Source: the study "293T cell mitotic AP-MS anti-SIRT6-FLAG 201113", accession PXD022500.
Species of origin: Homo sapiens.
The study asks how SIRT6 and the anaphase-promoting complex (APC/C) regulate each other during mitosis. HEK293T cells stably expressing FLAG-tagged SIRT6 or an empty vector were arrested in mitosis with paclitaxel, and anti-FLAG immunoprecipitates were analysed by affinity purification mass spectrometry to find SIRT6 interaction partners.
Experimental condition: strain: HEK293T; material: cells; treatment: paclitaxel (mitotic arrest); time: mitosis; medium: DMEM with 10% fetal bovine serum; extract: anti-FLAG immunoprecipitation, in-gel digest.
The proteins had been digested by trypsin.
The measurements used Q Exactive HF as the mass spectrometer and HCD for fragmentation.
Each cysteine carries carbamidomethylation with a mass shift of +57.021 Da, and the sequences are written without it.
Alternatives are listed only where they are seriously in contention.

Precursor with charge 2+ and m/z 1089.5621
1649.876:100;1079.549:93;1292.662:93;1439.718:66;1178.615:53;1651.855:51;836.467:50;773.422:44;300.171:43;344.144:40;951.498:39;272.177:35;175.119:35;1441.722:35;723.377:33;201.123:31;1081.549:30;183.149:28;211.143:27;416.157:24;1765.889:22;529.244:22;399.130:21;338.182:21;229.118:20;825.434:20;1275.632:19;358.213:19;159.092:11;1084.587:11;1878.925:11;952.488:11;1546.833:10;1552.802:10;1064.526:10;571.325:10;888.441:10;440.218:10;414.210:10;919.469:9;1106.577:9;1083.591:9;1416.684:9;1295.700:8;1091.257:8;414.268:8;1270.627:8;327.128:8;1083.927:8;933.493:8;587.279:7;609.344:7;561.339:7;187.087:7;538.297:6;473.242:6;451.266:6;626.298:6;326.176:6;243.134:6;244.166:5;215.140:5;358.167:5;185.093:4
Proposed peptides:
  IWNDPLFNVQDINSALYR 0.90
Formula: C100H148N26O29
Calculated mass: 2177.0906 Da
Error: +8.8 ppm
Share of listed intensity explained: 71%
Bond coverage: 15 of 17
Taxon: Homo sapiens
Stretches of unproven order: I1-W2, S14-A15
Annotated peaks:
m/z 159.09: imm. W
m/z 175.12: y1
m/z 183.15: internal-PL-CO
m/z 201.12: internal-DI-CO
m/z 211.14: internal-PL
m/z 229.12: internal-DI
m/z 272.18: a2
m/z 300.17: b2
m/z 327.13: internal-NDP
m/z 338.18: y2
m/z 358.21: internal-PLF
m/z 414.21: b3
m/z 416.16: internal-WND
m/z 451.27: y3
m/z 473.24: internal-DPLF
m/z 529.24: b4
m/z 571.33: internal-PLFNV
m/z 609.34: y5
m/z 626.30: b5
m/z 723.38: y6
m/z 825.43: y14++
m/z 836.47: y7
m/z 933.49: y8-H2O
m/z 951.50: y8
m/z 1079.55: y9
m/z 1081.55: b9-H2O
m/z 1178.62: y10
m/z 1275.63: y11-NH3
m/z 1292.66: y11
m/z 1439.72: y12
m/z 1552.80: y13
m/z 1649.88: y14
m/z 1878.93: y16